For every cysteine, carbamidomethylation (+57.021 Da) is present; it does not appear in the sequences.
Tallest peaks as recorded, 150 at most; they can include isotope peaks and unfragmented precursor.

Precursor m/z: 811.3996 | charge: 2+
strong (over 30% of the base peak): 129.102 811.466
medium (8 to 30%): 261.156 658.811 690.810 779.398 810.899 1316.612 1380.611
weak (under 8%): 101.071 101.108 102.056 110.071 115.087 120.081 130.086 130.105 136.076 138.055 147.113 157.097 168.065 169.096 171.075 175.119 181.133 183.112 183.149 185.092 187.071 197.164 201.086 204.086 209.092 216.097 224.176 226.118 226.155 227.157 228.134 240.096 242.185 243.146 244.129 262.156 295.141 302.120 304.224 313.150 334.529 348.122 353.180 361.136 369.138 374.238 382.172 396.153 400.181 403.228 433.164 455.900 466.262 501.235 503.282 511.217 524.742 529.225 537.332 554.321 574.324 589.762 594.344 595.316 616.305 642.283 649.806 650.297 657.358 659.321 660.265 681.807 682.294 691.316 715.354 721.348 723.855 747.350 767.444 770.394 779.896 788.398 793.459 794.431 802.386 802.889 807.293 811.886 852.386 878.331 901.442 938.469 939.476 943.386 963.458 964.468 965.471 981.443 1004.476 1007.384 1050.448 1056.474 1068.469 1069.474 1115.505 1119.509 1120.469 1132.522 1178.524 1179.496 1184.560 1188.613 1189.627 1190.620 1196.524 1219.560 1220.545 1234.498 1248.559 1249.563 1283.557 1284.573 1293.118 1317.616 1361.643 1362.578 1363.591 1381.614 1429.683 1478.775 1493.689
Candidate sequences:
1. KLPSQSEMM(+15.99)AEINK: near certain, 98%
Chemical formula: C67H116N18O24S2; Calculated mass: 1620.7851 Da; Error: -0.3 ppm; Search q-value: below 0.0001; Neutral mass: 1620.785 Da; Stretches of unproven order: none
Fragment annotation: 101.071: Imm-Q; 101.108: a1; 102.056: Imm-E; 129.102: y1-H2O; 130.086: y1-NH3; 130.105: y1-H2O M+1; 147.113: y1; 157.097: int PS-CO; 185.092: int PS; 201.086: int AE; 216.097: int SQ; 224.176: b2-H2O; 228.134: int IN; 242.185: b2; 243.146: y2-H2O; 244.129: y2-NH3; 261.156: y2; 262.156: y2 M+1; 295.141: int PSQ-H2O; 313.150: int PSQ; 348.122: int SEM; 374.238: y3; 400.181: int PSQS; 503.282: y4; 524.742: b9++; 529.225: int PSQSE; 554.321: b5; 574.324: y5; 589.762: y10-H2O++; 642.283: y11++; 657.358: y6-CH4SO; 658.811: y12-CH4SO++; 660.265: int PSQSEM; 681.807: y12-H2O++; 682.294: y12-NH3++; 690.810: y12++; 691.316: y12++ M+1; 715.354: y13-CH4SO++; 721.348: y6; 747.350: y13++; 770.394: b7; 779.398: prec-CH4SO++; 779.896: prec-CH4SO++ M+1; 788.398: y7-CH4SO; 802.386: prec-H2O++; 802.889: prec-H2O++ M+1; 852.386: y7; 901.442: b8; 981.443: y8; 1004.476: y9-CH4SO; 1050.448: y9-H2O; 1068.469: y9; 1069.474: y9 M+1; 1119.509: b10; 1132.522: y10-CH4SO; 1178.524: y10-H2O; 1179.496: y10-NH3; 1184.560: b11-CH4SO; 1196.524: y10; 1219.560: y11-CH4SO; 1248.559: b11; 1249.563: b11 M+1; 1283.557: y11; 1316.612: y12-CH4SO; 1317.616: y12-CH4SO M+1; 1361.643: b12; 1380.611: y12; 1381.614: y12 M+1; 1493.689: y13

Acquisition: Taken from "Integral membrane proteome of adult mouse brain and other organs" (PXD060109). The sample comes from Mus musculus. Conditions of this sample: genotype: wild type; material: bladder; extract: integral membrane fraction (carbonate-extracted); time: adult. The protease here was trypsin.